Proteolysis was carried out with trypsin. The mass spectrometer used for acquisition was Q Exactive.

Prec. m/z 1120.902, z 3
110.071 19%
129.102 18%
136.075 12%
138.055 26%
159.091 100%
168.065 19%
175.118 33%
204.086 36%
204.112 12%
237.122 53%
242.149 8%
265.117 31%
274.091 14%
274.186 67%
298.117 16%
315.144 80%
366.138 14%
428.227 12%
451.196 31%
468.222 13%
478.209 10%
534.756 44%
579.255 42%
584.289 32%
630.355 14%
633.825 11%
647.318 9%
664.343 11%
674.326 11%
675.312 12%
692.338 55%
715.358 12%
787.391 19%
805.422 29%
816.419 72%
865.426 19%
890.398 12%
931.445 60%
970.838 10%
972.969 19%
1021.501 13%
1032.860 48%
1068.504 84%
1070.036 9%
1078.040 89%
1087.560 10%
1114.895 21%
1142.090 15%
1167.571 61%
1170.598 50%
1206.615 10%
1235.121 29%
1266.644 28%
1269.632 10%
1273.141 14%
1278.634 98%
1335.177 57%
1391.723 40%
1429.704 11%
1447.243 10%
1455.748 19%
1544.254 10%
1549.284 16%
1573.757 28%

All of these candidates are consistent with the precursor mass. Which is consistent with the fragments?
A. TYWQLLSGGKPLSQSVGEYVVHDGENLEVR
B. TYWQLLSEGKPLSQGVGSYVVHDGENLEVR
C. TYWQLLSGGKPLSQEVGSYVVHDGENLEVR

B, peptide TYWQLLSEGKPLSQGVGSYVVHDGENLEVR.

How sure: secure
Labelled peaks: imm. W (159.091) | y24²⁺ (1278.634) | y20²⁺ (1078.040) | y9 (1068.504) | WQ internal (315.144) | y7 (816.419) | y2 (274.186) | y10 (1167.571) | y8 (931.445) | y25²⁺ (1335.177) | b5 (692.338) | a2 (237.122) | y22²⁺ (1170.598) | y28³⁺ (1032.860) | y9²⁺ (534.756) | b4 (579.255) | y26²⁺ (1391.723) | y1 (175.118) | y10²⁺ (584.289) | b3 (451.196) | b2 (265.117) | y23²⁺ (1235.121) | b6 (805.422) | y14 (1573.757) | y11 (1266.644) | p-H2O³⁺ (1114.895) | y16²⁺ (865.426) | y18²⁺ (972.969) | y27²⁺ (1455.748) | imm. H (110.071) | y21²⁺ (1142.090) | b23²⁺ (1273.141) | y5 (630.355) | b8 (1021.501) | imm. Y (136.075) | y12²⁺ (715.358) | WQL internal (428.227) | b5-NH3 (675.312) | y11²⁺ (633.825) | b5-H2O (674.326) | a5 (664.343) | y12 (1429.704) | b28²⁺ (1544.254) | y27-NH3²⁺ (1447.243) | y27³⁺ (970.838) | b10 (1206.615) | YWQ internal (478.209) | y24-H2O²⁺ (1269.632) | QL internal (242.149)